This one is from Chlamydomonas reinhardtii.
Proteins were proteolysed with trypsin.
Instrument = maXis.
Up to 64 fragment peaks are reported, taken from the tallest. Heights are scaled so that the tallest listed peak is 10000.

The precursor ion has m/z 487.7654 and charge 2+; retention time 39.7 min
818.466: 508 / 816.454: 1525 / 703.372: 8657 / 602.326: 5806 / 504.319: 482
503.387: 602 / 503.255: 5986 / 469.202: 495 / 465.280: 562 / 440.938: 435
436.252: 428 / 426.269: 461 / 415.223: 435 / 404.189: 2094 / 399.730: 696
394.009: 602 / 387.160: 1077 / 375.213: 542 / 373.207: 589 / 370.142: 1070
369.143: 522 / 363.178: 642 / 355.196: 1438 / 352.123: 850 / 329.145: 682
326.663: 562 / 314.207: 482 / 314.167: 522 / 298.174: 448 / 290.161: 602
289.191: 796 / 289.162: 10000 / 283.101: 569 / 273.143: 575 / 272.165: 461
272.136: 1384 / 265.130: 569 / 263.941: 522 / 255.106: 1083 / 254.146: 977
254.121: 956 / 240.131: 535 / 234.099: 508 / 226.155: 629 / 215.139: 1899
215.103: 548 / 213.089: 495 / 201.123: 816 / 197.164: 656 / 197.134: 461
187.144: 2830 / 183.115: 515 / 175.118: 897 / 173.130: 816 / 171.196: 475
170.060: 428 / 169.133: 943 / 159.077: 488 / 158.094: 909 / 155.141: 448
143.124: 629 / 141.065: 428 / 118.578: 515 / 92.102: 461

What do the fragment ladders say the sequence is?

Neutral mass 973.516 Da (precursor m/z 487.7654, 2+).

Reading from the C-terminal end, the y series starts at water plus a proton (19.018):
y1 175.118: +156.100 = R
y2 289.162: +114.044 = N
y3 404.189: +115.027 = D
y4 503.255: +99.066 = V
y5 602.326: +99.071 = V
y6 703.372: +101.046 = T
y7 816.454: +113.082 = L/I
From the last y ion to the intact peptide (MH+): 158.07 = tentatively A + S, or G + T, order unknown

b series, read from the N-terminus, beginning at a proton (1.007):
b2 159.077: +158.070 = tentatively A + S, or G + T, order unknown
b3 272.165: +113.088 = L/I
b4 373.207: +101.042 = T

Partial sequence: [gap 158.070]LTVVDNR. Any L could be I.

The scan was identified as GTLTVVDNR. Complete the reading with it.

158.070 = GT (calculated 158.069)
Its calculated mass is 973.519 Da, and the precursor gives 973.516.

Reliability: 99%
Fragment assignments:
ion	m/z
b2-H2O	141.065
y1-NH3	158.094
b2	159.077
y1	175.118
internal TL-CO	187.144
internal TV	201.123
internal VD	215.103
internal TL	215.139
b3-H2O	254.146
y2-NH3	272.136
b3	272.165
y2	289.162
internal LTV	314.207
internal VDN	329.145
b4-H2O	355.196
b4	373.207
y3-NH3	387.160
y7-H2O++	399.730
y3	404.189
y4	503.255
y5	602.326
y6	703.372
y7	816.454